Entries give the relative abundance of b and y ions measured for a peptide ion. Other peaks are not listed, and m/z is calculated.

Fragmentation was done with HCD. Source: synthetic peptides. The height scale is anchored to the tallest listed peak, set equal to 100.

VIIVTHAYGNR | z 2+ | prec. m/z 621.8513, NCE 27
175.119 4 y1
213.160 58 b2
326.244 40 b3
346.183 7 y3
359.175 10 y6^2+
409.699 19 y7^2+
425.312 9 b4
459.233 29 y8^2+
509.247 14 y4
515.775 100 y9^2+
526.360 6 b5
572.317 26 y10^2+
580.284 28 y5
663.419 6 b6
717.343 43 y6
734.456 8 b7
818.390 73 y7
897.519 3 b8
917.459 49 y8
1030.543 51 y9

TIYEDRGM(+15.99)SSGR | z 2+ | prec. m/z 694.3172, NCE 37
175.119 100 y1
215.139 92 b2
232.140 25 y2
319.172 62 y3
378.202 16 b3
383.685 49 y7^2+
406.204 57 y4
610.261 16 y6
778.373 24 b6
1156.494 52 b10

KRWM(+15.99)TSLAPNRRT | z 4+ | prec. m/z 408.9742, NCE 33
120.066 14 y1
236.145 1 b3^2+
276.167 3 y2
285.203 2 b2
322.185 19 y5^2+
357.704 38 y6^2+
414.246 56 y7^2+
432.268 2 y3
457.762 100 y8^2+
471.283 4 b3
502.265 24 y12^3+
508.286 47 y9^2+
581.803 4 y10^2+
714.401 1 y6

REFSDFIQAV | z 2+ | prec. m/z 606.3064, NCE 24
118.086 12 y1
189.123 46 y2
286.151 1 b2
317.182 21 y3
318.143 1 b5^2+
391.677 10 b6^2+
430.266 3 y4
433.219 2 b3
448.219 57 b7^2+
512.248 58 b8^2+
520.251 2 b4
547.767 56 b9^2+
577.334 1 y5
635.278 14 b5
782.347 100 b6
895.431 97 b7
1023.489 85 b8
1094.526 14 b9

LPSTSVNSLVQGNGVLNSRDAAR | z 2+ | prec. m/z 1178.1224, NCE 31
175.119 34 y1
211.144 4 b2
246.156 4 y2
298.176 2 b3
317.193 100 y3
432.220 15 y4
486.256 4 b5
675.353 4 y6
699.367 6 b7
785.426 6 y15^2+
786.399 4 b8
789.396 3 y7
828.942 3 y16^2+
885.964 4 y17^2+
899.483 5 b9
902.480 5 y8
935.498 4 y18^2+
979.014 8 y19^2+
998.552 7 b10
1029.538 5 y20^2+
1055.548 6 b21^2+
1058.570 28 y10
1073.054 34 y21^2+
1121.580 14 y22^2+
1126.610 4 b11
1229.635 6 y12
1297.675 3 b13
1357.693 4 y13

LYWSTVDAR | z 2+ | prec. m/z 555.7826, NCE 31
175.119 3 y1
246.156 36 y2
277.155 16 b2
361.183 6 y3
417.709 2 y7^2+
460.251 7 y4
463.234 2 b3
550.266 1 b4
561.299 19 y5
648.331 60 y6
834.410 100 y7
997.474 11 y8

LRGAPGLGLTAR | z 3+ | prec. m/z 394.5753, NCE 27
174.106 1 y3^2+
175.119 10 y1
199.629 1 b4^2+
230.648 3 y4^2+
246.156 8 y2
248.156 2 b5^2+
259.158 1 y5^2+
270.192 2 b2
276.666 4 b6^2+
315.700 1 y6^2+
327.214 1 b3
333.208 7 b7^2+
347.204 59 y3
361.719 3 b8^2+
392.737 1 y8^2+
398.251 11 b4
418.261 1 b9^2+
460.288 17 y4
468.785 1 b10^2+
495.304 1 b5
517.309 98 y5
552.325 100 b6
630.393 3 y6
665.409 12 b7
687.415 4 y7
722.431 24 b8
784.468 1 y8
835.515 1 b9

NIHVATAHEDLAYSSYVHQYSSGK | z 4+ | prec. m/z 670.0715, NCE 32
147.113 55 y1
204.134 19 y2
228.134 17 b2
291.166 15 y3
365.193 40 b3
378.198 40 y4
403.693 31 y7^2+
422.725 20 b8^2+
453.227 22 y8^2+
464.262 17 b4
534.759 12 y9^2+
541.262 58 y5
544.760 35 b10^2+
578.275 14 y10^2+
601.302 46 b11^2+
636.820 52 b12^2+
657.634 21 y17^3+
703.323 39 y12^2+
707.383 19 b7
718.352 20 b13^2+
738.675 20 y20^3+
738.841 37 y13^2+
767.363 15 b20^3+
795.383 20 y14^2+
806.379 100 y7
817.384 50 y22^3+
852.897 17 y15^2+
905.448 35 y8
936.450 17 b17^2+
1021.466 16 y18^2+
1068.511 14 y9
1107.509 16 y20^2+
1155.543 12 y10
1242.575 29 y11
1405.638 17 y12

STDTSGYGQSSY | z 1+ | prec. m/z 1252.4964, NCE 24
356.145 3 y3
405.162 2 b4
484.204 9 y4
492.194 2 b5
541.225 22 y5
549.215 8 b6
704.289 35 y6
712.278 64 b7
761.310 58 y7
769.300 21 b8
848.342 38 y8
897.358 100 b9
949.390 25 y9
984.391 74 b10
1064.417 19 y10
1071.422 40 b11

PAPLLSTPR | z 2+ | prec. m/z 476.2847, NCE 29
169.097 26 b2
175.119 7 y1
266.150 2 b3
272.172 2 y2
373.219 3 y3
379.234 2 b4
392.240 100 y7^2+
427.758 6 y8^2+
460.251 15 y4
573.336 29 y5
686.420 11 y6
783.472 42 y7
854.509 4 y8

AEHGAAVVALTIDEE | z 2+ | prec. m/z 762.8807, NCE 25
148.060 31 y1
277.103 24 y2
338.146 4 b3
368.193 4 b8^2+
392.130 42 y3
403.711 26 b9^2+
460.253 21 b10^2+
466.204 8 b5
505.214 23 y4
510.777 47 b11^2+
537.242 17 b6
606.262 40 y5
624.833 26 b13^2+
636.310 52 b7
689.354 18 b14^2+
719.346 10 y6
735.378 74 b8
790.383 13 y7
806.416 86 b9
889.451 10 y8
919.500 100 b10
1020.547 49 b11
1133.631 9 b12
1248.658 29 b13

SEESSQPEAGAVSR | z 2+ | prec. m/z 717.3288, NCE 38
175.119 9 y1
217.082 40 b2
262.151 6 y2
346.124 14 b3
361.219 4 y3
393.709 3 y8^2+
432.257 2 y4
433.157 4 b4
489.278 9 y5
520.189 1 b5
560.315 20 y6
648.247 1 b6
689.358 5 y7
786.410 100 y8
914.469 7 y9
1001.501 11 y10
1088.533 10 y11
1217.576 3 y12

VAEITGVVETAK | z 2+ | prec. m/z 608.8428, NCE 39
147.113 16 y1
171.113 100 b2
218.150 13 y2
300.155 45 b3
319.198 36 y3
448.240 28 y4
547.309 31 y5
646.377 8 y6
703.398 28 y7
804.446 46 y8
917.530 13 y9
1046.573 6 y10
1117.610 6 y11

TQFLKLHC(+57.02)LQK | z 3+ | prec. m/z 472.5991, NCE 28
147.113 40 y1
230.114 32 b2
275.171 2 y2
377.182 2 b3
388.255 2 y3
399.718 2 y6^2+
463.766 19 y7^2+
520.308 16 y8^2+
548.286 5 y4
593.842 100 y9^2+
635.342 3 b10^2+
657.871 5 y10^2+
685.345 12 y5
798.429 8 y6
926.524 3 y7